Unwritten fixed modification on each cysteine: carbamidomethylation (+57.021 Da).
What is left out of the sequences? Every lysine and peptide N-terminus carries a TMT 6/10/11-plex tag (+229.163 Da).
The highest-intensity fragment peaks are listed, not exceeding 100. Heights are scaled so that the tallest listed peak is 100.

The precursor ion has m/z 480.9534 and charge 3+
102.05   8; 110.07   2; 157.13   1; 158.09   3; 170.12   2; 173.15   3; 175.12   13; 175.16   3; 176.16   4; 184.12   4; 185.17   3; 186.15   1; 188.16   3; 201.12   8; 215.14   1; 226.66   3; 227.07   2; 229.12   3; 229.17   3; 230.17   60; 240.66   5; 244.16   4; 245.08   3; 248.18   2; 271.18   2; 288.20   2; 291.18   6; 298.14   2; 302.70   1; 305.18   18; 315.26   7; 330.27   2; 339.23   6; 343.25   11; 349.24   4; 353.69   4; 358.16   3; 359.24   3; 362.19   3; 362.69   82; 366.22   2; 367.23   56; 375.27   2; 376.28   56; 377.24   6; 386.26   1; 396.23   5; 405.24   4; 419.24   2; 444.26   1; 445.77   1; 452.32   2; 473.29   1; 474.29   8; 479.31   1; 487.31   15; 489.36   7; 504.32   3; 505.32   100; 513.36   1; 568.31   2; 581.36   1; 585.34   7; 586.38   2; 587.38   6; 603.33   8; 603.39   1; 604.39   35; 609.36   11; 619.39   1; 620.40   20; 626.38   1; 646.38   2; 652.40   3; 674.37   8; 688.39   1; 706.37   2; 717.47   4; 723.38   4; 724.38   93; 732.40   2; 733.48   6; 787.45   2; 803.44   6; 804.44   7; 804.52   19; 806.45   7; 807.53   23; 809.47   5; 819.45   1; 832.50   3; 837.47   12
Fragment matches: 102.05: immonium E, 110.07: immonium H, 184.12: b1²⁺, 201.12: DL-CO internal, 227.07: ED-H2O internal, 229.12: DL internal, 230.17: intact tag, 240.66: b2²⁺, 244.16: y2-H2O²⁺, 245.08: ED internal, 302.70: y3²⁺, 305.18: b3²⁺, 339.23: a1, 353.69: b4-H2O²⁺, 358.16: LED internal, 359.24: y4²⁺, 362.69: b4²⁺, 367.23: b1, 376.28: y1, 419.24: b5²⁺, 452.32: a2, 487.31: y2-H2O, 505.32: y2, 581.36: a3, 586.38: y3-H2O, 604.39: y3, 609.36: b3, 706.37: b4-H2O, 717.47: y4, 724.38: b4, 809.47: a5, 819.45: b5-H2O, 832.50: y5, 837.47: b5
Match: HLEDLVEK (firm)
Mods: only the fixed ones | Chemical formula: C59[13C]8H111N13[15N]2O19 | Precursor error: -0.4 ppm | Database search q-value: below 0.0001 | Stretches of unproven order: none

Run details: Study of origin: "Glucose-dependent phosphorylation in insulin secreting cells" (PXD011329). The origin of the sample is Rattus norvegicus. The study asks how glucose stimulation changes protein phosphorylation and kinase activity over time in insulin-secreting rat beta-cells. INS-1E cells were exposed to high glucose (16.7 mM) or kept at low glucose (2.5 mM) for 5, 30 and 60 min. Samples were TMT10plex-multiplexed, so each run holds several conditions, and both phospho-enriched and non-enriched fractions were analysed. Experimental condition: strain: INS-1E; material: cell lysate; medium: Krebs-Ringer bicarbonate HEPES buffer; multiplexed conditions: high glucose 16.7 mM and low glucose 2.5 mM at 5, 30 and 60 min. The sample was digested using trypsin. MS used: LTQ Orbitrap Elite.